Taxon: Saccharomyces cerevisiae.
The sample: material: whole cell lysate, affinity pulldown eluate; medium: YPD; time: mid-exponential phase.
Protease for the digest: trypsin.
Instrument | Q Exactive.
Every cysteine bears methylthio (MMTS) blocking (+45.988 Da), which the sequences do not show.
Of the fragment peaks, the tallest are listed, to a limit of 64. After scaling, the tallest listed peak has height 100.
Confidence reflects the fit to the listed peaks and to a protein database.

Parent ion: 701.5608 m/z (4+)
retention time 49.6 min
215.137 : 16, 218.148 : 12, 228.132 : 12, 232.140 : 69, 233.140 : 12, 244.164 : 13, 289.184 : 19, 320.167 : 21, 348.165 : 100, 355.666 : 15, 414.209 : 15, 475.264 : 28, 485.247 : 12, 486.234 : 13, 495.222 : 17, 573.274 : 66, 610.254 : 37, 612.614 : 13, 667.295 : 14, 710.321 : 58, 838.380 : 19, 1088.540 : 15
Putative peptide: [Gln->pyro-Glu]-QVHFDGEGDDRVDQQQQQHSSSHR
Confidence in the match: 90%
Modified residues: cyclisation to pyroglutamate on the N-terminus | Theoretical neutral mass: 2802.2091 Da | Precursor error: +1.8 ppm | Matched intensity: 63% | Bond coverage: 8 of 23 | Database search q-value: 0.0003 | Taxon: Saccharomyces cerevisiae
Marked peaks: 320.17 is a3 | 348.17 is b3 | 355.67 is y6^2 | 486.23 is y4 | 495.22 is b4 | 573.27 is y5 | 610.25 is b5 | 612.61 is y15^3 | 667.30 is y11-NH3^2 | 710.32 is y6 | 838.38 is y7